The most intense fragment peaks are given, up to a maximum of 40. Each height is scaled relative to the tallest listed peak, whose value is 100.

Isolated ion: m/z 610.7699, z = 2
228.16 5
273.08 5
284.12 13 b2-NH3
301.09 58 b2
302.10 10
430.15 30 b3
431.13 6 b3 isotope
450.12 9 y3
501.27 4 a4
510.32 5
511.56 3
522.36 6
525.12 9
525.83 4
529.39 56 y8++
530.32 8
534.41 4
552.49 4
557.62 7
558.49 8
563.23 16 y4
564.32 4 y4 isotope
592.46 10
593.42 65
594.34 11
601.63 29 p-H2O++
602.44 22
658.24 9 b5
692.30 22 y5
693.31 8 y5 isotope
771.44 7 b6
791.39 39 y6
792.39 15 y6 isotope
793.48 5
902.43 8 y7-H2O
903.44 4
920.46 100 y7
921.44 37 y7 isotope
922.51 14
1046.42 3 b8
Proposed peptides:
1. YHEVELC(+57.02)DR	99%
Calculated mass: 1219.5292 Da
Bond coverage: 7 of 8
Source protein: Sulfur carrier protein ThiS (thiS, O31617)
Species: Bacillus subtilis
Neutral mass: 1219.525 Da
Residues the ladder does not order: C7-D8

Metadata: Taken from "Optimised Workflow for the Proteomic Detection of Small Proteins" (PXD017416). Origin (species): Bacillus subtilis subsp. subtilis str. 168. Cleaved with trypsin. The data were collected using CID fragmentation. Fragments were measured at unit resolution, so match them within 0.5 m/z.